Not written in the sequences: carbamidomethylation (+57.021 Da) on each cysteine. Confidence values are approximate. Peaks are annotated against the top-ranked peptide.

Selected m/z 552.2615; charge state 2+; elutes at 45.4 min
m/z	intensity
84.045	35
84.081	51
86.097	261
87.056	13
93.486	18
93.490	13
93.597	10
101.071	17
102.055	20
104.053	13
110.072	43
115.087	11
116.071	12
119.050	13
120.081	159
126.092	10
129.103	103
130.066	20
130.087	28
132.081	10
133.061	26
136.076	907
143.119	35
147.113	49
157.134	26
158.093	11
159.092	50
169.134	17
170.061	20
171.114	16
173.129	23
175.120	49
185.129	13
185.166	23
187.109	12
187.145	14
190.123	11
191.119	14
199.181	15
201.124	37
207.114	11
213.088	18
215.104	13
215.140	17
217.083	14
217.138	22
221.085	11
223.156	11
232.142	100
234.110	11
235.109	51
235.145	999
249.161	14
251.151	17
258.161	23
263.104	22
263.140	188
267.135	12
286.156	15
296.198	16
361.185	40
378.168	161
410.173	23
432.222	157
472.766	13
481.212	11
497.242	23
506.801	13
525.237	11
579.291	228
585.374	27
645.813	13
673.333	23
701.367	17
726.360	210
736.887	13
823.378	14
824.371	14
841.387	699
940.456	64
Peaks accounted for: 175.120 y1 +R, 232.142 y2 +G, 361.185 y3 +E, 432.222 y4 +A, 579.291 y5 +F, 726.360 y6 +F, 841.387 y7 +D, 940.456 y8 +V, 263.140 b2 +YV, 378.168 b3 +D, 525.237 b4 +F, 158.093 y1-NH3, 823.378 y7-H2O, 235.145 a2, 497.242 a4, 187.109 int(VD-CO), 215.104 int(VD), 235.109 int(DF-CO), 263.104 int(DF), 410.173 int(DFF), 481.212 int(DFFA), 84.045 immonium E-H2O, 102.055 immonium E, 120.081 immonium F, 136.076 immonium Y
Match: YVDFFAEGR
Match confidence: secure
Modifications: none | Elemental formula: C52H70N12O15 | Monoisotopic mass: 1102.5084 Da | Error: +0.1 ppm | Explained intensity: 75% | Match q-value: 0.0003 | Measured neutral mass: 1102.508 Da

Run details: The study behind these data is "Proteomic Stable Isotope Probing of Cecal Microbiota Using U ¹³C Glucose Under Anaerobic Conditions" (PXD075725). Conditions of this sample: organism: mouse cecal microbiota; treatment: 100% U-13C glucose labelling; medium: deoxygenated M9 medium with 0.3 g/L sodium thioglycolate; setting: anaerobic incubation. The digest was prepared with trypsin. These are HCD spectra acquired on Orbitrap Fusion Lumos.